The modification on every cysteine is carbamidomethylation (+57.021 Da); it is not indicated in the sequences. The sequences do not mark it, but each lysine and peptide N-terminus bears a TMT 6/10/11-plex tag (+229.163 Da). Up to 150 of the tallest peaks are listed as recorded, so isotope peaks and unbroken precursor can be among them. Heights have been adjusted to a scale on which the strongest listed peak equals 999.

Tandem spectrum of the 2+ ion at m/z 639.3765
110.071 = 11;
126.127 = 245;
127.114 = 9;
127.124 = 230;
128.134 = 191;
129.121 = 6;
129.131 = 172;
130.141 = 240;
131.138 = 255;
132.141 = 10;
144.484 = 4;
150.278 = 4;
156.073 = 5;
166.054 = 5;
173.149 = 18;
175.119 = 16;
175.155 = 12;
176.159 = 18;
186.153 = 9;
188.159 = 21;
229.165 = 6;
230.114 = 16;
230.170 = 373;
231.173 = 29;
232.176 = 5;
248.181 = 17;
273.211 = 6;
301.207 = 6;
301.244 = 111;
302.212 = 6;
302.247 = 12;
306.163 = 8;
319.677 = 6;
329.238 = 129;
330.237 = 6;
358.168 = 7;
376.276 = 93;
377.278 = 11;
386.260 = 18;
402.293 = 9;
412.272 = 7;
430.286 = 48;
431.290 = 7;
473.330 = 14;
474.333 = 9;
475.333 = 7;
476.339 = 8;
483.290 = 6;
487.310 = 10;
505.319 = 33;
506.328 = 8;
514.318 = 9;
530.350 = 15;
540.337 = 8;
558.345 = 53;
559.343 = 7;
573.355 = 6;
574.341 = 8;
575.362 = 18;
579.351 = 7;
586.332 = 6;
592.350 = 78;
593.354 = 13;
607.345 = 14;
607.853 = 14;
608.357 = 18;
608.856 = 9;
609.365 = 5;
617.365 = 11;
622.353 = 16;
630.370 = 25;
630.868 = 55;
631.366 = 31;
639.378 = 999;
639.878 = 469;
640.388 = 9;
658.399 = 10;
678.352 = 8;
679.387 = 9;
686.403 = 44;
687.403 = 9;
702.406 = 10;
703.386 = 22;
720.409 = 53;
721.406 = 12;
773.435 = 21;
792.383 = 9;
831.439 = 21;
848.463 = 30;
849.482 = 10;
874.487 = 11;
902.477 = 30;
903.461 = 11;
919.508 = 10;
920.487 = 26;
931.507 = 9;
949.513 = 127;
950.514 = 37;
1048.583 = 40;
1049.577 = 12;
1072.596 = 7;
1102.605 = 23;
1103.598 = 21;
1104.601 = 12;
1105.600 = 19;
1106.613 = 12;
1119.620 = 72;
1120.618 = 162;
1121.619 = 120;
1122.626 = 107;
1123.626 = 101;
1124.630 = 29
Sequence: VTQQSEK (confident, 99%)
Mods: only the fixed ones
Elemental formula: C49[13C]8H98N12[15N]2O18
Mass error: -0.6 ppm
Matched intensity: 78%
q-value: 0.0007
Order taken from the database: none
Ion assignments:
mz,ion
126.127,reporter ion
127.124,reporter ion
128.134,reporter ion
129.131,reporter ion
130.141,reporter ion
131.138,reporter ion
132.141,reporter ion iso1
230.114,internal-TQ
230.170,cleaved tag
231.173,cleaved tag iso1
232.176,cleaved tag iso2
301.244,a1
302.247,a1 iso1
329.238,b1
376.276,y1
377.278,y1 iso1
402.293,a2
412.272,b2-H2O
430.286,b2
431.290,b2 iso1
487.310,y2-H2O
505.319,y2
530.350,a3
540.337,b3-H2O
558.345,b3
559.343,b3 iso1
574.341,y3-H2O
592.350,y3
593.354,y3 iso1
630.370,precursor-H2O^2
630.868,precursor-NH3^2
631.366,precursor-NH3^2 iso1
639.378,precursor^2
639.878,precursor^2 iso1
686.403,b4
687.403,b4 iso1
703.386,y4-NH3
720.409,y4
721.406,y4 iso1
773.435,b5
831.439,y5-NH3
848.463,y5
874.487,a6
902.477,b6
931.507,y6-H2O
949.513,y6
950.514,y6 iso1

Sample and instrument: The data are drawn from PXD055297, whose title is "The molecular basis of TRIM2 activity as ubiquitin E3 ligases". Organisms in this study: Homo sapiens and Mus musculus. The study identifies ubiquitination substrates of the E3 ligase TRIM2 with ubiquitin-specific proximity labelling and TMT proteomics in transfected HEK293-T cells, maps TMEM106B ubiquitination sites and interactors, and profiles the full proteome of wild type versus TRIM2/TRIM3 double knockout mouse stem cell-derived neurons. The sample: method: TMT isobaric labelling, high pH reversed-phase fractionation, nanoLC-MS/MS DDA; fraction: fraction 10. Digestion was done with trypsin. These are HCD spectra.